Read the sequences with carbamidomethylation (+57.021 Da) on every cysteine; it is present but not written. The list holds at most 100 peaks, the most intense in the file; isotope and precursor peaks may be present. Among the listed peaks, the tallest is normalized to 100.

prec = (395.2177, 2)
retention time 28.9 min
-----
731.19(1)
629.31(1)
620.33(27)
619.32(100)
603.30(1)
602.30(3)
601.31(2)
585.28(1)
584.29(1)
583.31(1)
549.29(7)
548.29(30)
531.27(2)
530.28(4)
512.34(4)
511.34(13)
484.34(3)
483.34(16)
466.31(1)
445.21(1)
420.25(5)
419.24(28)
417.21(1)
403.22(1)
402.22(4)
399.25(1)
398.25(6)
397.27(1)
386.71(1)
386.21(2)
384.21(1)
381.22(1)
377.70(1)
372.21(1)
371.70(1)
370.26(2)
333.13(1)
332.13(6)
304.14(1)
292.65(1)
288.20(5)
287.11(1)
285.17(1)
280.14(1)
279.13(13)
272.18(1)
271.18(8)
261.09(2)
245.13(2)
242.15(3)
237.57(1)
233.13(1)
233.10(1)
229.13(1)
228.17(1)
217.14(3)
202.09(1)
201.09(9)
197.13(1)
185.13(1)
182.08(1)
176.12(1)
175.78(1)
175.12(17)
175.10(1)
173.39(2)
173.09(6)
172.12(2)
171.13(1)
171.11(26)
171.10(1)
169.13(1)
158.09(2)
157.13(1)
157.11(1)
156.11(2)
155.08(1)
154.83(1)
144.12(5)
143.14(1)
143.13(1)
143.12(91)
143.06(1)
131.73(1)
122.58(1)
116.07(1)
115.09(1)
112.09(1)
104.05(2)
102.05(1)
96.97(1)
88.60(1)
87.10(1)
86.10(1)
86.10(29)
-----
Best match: GLAEMLR
Certainty: confident
Modified residues: none; Molecular formula: C33H60N10O10S; Mass error: -0.8 ppm; Cleavages seen: 5 of 6; Protein: Pyridoxal 5'-phosphate synthase subunit PdxS (pdxS, A0A0D8FYU8); Residues: 14-20; Taxon: Ferrimicrobium acidiphilum; Neutral mass: 788.421 Da; Order not fixed by the main ion series: G1-L2
Peak identities:
ion	m/z
y5	619.32
a2	143.12
y4	548.29
imm L/I	86.10
y3	419.24
y5 isotope	620.33
b2	171.11
y1	175.12
AE internal	201.09
y2-NH3	271.18
y4 isotope	549.29
AEM internal	332.13
AE-CO internal	173.09
y2	288.20
a2 isotope	144.12
y3 isotope	420.25
y3-NH3	402.22
y4-H2O	530.28
b3	242.15
y5-NH3	602.30
ML-CO internal	217.14
y5-H2O	601.31
ML internal	245.13
y1-NH3	158.09
b2 isotope	172.12
imm M	104.05
precursor-H2O²⁺	386.21
EM internal	261.09
imm E	102.05
LAEM internal	445.21
LA-CO internal	157.13
LA internal	185.13
y5-NH3 isotope	603.30
imm L/I isotope	87.10
y1 isotope	176.12
imm R-NH3	112.09
y2-NH3 isotope	272.18
precursor-H2O²⁺ isotope	386.71
AEM internal isotope	333.13
y1-H2O	157.11
EM-CO internal	233.10
y3-NH3 isotope	403.22
AE internal isotope	202.09

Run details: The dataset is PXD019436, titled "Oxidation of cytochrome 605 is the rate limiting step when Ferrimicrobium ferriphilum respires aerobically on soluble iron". The sample was obtained from Ferrimicrobium acidiphilum DSM 19497. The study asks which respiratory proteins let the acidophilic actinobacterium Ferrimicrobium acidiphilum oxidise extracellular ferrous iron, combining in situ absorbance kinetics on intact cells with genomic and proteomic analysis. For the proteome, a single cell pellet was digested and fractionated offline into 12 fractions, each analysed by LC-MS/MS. The sample: run type: fraction series; strain: DSM 19497; material: cells; fraction: basic reverse phase fraction 09. The peptides result from digestion with trypsin. The peptide ions were fragmented by HCD; the mass spectrometer was Orbitrap Fusion.